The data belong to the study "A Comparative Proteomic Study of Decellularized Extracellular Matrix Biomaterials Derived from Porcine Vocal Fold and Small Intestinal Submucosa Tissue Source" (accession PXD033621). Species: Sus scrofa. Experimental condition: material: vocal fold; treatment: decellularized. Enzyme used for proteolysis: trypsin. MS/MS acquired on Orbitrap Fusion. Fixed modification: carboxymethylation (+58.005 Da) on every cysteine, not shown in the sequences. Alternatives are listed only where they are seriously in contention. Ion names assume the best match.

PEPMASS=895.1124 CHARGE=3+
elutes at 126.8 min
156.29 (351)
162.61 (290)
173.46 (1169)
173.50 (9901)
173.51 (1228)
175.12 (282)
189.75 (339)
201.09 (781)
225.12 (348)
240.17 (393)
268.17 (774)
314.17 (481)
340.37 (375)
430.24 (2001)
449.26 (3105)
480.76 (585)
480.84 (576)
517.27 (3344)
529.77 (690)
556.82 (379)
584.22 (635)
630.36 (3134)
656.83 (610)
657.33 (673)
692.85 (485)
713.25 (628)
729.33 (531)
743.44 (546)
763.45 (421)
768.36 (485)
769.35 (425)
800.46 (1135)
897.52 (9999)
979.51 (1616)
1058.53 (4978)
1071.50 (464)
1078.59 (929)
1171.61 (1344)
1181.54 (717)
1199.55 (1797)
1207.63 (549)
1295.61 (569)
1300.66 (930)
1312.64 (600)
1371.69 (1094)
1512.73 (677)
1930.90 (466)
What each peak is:
  175.12 y1
  430.24 y4
  517.27 y5
  630.36 y6
  743.44 y7
  800.46 y8
  897.52 y9
  449.26 y9^2+
  1058.53 y10
  529.77 y10^2+
  1171.61 y11
  1300.66 y12
  1371.69 y13
  729.33 b7
  1071.50 b11
  1199.55 b13
  1312.64 b14
  1512.73 b16
  225.12 b2-H2O
  768.36 b8-H2O
  1181.54 b13-H2O
  1295.61 b14-NH3
  201.09 int. AE
  268.17 int. PGL
  314.17 int. IAE
Rank 1: ELDLGSNGLGDAGIAELCPGLLSPASR - 0.99
PTMs: only the fixed ones; Elemental formula: C113H187N31O42S; Calculated mass: 2682.3171 Da; Precursor error: -0.6 ppm; Bond coverage: 14 of 26; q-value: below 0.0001